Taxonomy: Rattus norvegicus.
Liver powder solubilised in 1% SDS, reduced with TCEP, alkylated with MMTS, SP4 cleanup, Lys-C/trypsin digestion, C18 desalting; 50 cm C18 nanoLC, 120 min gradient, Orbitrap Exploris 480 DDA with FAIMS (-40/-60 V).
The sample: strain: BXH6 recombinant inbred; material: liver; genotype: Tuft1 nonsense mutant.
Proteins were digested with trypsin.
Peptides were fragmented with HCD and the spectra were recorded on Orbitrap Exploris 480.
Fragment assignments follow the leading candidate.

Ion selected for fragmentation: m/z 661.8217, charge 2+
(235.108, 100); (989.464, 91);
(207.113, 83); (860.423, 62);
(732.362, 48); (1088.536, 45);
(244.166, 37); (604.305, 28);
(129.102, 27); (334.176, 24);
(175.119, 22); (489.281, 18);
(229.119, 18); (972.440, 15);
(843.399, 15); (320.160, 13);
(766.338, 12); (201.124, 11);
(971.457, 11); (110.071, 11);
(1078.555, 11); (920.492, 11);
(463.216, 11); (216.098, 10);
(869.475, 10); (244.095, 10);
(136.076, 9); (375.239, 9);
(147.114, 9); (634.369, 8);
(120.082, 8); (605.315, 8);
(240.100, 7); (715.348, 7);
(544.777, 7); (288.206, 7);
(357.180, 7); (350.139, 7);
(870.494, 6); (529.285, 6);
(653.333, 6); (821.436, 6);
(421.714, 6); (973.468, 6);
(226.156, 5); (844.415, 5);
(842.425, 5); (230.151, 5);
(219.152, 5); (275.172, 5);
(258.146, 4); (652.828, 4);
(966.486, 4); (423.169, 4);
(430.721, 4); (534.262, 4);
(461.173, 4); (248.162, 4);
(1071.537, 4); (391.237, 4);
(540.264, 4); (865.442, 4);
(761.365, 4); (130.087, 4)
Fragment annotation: immonium F = 120.082; y1 = 175.119; SI internal = 201.124; a2 = 207.113; QD-CO internal = 216.098; VE internal = 229.119; b2 = 235.108; QD internal = 244.095; y2 = 288.206; b3 = 334.176; VEQ internal = 357.180; y3 = 375.239; y7-H2O 2+ = 421.714; y7 2+ = 430.721; b4 = 463.216; y4 = 489.281; y9 2+ = 544.777; y5 = 604.305; y6-NH3 = 715.348; y6 = 732.362; y7-H2O = 842.425; y7-NH3 = 843.399; y7 = 860.423; y8-H2O = 971.457; y8-NH3 = 972.440; y8 = 989.464; y9 = 1088.536
Ranking:
- SFVEQQDNSIR: 0.99
Calculated mass: 1321.6262 Da | Error: +2.0 ppm | Intensity explained: 70% | Bond coverage: 9 of 10 | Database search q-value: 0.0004 | Protein's organism: Rattus norvegicus | Order not shown by the fragments: S1-F2